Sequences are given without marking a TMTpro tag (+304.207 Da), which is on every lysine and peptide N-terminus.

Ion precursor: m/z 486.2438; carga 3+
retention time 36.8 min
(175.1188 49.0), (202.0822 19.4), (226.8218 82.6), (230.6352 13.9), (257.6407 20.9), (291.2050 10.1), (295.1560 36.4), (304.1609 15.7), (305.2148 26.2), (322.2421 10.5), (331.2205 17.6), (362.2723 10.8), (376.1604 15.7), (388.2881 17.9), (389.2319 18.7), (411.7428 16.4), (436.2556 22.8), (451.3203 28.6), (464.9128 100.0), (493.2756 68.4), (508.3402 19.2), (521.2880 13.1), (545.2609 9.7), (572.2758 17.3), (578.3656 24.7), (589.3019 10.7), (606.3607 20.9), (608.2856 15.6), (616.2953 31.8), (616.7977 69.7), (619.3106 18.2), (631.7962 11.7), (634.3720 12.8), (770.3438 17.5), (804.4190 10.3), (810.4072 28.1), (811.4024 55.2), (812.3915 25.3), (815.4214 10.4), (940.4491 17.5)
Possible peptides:
1. MGIM(ox)DEERR - very high, 99%
Calculated mass: 1455.7135 Da
Precursor error: -2.7 ppm
Intensity explained: 40%
Order taken from the database: M4-D5
Annotated peaks: precursor-CH4SO+++ 464.9128, b2+ 493.2756, y1+ 175.1188, y4++ 295.1560, tag ion 305.2148, a3+ 578.3656, b1+ 436.2556, b3+ 606.3607, y2+ 331.2205, y4-NH3+ 572.2758, y3++ 230.6352, y4+ 589.3019, b5-CH4SO+ 804.4190

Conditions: The peptides come from proteins digested with trypsin. The instrument used was Orbitrap Fusion Lumos.